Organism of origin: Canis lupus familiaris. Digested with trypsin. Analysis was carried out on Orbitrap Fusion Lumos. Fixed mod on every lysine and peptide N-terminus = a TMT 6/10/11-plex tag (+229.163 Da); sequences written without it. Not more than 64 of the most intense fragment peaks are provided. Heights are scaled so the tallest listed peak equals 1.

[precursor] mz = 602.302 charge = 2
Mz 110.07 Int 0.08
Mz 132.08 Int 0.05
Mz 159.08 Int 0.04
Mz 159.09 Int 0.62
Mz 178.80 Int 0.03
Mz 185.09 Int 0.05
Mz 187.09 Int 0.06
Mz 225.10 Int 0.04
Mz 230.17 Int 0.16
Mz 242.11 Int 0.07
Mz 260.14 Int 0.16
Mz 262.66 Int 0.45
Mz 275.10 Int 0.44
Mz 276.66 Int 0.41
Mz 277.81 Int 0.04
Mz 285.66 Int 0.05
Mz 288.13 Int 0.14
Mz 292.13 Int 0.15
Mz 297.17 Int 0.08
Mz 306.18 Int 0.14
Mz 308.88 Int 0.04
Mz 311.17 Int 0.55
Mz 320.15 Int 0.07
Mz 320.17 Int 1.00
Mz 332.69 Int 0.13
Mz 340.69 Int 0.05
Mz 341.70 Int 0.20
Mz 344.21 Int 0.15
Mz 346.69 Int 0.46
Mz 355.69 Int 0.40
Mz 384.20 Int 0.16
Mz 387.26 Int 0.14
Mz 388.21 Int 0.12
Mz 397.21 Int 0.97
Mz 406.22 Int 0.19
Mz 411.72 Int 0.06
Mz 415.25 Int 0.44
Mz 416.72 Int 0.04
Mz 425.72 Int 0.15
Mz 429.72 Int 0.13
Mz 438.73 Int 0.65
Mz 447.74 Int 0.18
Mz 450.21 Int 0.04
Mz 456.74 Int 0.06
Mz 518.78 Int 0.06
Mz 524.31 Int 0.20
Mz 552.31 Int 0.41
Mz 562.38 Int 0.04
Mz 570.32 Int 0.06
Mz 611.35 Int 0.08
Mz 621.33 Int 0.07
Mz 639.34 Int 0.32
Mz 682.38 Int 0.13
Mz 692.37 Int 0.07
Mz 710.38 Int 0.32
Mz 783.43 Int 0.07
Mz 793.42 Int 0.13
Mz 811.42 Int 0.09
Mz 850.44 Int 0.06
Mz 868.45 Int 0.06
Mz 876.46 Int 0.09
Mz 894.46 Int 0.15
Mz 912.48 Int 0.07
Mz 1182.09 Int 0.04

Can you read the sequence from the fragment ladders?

Precursor m/z = 602.302, charge = 2+, neutral mass = 1202.589 Da.

b ions in order from the N-terminus, measured from a proton (1.007):
b1 344.21: +343.20 = N with the terminal +229.16
b2 415.25: +71.04 = A
b3 552.31: +137.06 = H
b4 639.34: +87.03 = S
b5 710.38: +71.04 = A
b6 811.42: +101.04 = T
From the end of the b ladder to the whole peptide (MH+, less water): 374.17 = an unassigned stretch

What the steps support is NAHSAT[gap 374.17]; they leave the rest open.

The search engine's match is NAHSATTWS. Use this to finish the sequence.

Gap 374.17 -> TWS (374.159)
Whole peptide: calculated 1202.588 Da, measured 1202.589.

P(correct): 0.99
Peak identities: 110.07: imm H; 159.08: SA internal; 159.09: imm W; 230.17: tag ion; 260.14: TW-28 internal; 288.13: TW internal; 292.13: y2; 311.17: b4-18^2+; 320.17: b4^2+; 344.21: b1; 346.69: b5-18^2+; 355.69: b5^2+; 387.26: a2; 397.21: b6-18^2+; 406.22: b6^2+; 415.25: b2; 447.74: b7-18^2+; 456.74: b7^2+; 524.31: a3; 552.31: b3; 611.35: a4; 621.33: b4-18; 639.34: b4; 682.38: a5; 692.37: b5-18; 710.38: b5; 783.43: a6; 793.42: b6-18; 811.42: b6; 894.46: b7-18